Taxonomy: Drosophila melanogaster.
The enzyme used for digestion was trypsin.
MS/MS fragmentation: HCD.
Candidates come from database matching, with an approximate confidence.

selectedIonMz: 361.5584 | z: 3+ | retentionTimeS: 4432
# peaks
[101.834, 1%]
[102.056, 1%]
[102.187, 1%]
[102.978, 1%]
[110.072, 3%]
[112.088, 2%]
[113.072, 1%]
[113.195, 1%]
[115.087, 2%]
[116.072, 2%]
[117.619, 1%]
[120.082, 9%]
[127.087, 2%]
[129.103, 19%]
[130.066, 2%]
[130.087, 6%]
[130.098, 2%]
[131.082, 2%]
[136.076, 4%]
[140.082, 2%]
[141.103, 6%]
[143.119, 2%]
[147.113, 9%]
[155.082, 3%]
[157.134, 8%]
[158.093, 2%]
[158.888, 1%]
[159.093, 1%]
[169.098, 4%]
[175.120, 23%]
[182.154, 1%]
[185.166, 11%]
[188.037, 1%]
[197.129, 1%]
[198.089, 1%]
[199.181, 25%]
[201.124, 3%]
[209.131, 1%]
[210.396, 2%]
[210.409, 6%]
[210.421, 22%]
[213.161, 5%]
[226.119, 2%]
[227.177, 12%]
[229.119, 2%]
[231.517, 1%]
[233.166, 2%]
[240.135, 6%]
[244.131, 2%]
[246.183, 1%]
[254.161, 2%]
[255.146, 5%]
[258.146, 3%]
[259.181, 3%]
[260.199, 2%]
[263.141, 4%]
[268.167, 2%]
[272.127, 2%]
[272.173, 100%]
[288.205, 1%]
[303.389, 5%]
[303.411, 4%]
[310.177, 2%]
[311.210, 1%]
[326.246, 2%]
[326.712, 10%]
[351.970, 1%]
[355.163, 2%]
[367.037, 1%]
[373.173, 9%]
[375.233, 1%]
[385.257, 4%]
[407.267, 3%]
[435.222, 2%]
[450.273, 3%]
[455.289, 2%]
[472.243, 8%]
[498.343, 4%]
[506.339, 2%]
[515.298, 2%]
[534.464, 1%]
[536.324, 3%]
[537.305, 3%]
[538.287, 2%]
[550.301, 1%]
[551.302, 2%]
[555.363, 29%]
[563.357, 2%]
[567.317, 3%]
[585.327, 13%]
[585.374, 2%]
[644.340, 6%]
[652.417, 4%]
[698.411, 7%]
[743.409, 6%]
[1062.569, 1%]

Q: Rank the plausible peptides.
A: {"LLLVEKDPR": "99%"}

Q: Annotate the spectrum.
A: imm. E (102.056) | imm. R-NH3 (112.088) | y1-NH3 (158.093) | y1 (175.120) | a2 (199.181) | b2 (227.177) | y2-H2O (254.161) | y2-NH3 (255.146) | y2 (272.173) | int LLV (326.246) | int EKD-H2O (355.163) | int EKD (373.173) | int LLVE (455.289) | int VEKD (472.243) | y4 (515.298) | y5 (644.340) | y6 (743.409)

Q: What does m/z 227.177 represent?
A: The ion b2 accounts for m/z 227.177: the first 2 residues (LL), charge 1+.

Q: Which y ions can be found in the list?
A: y1, y2, y4, y5 and y6.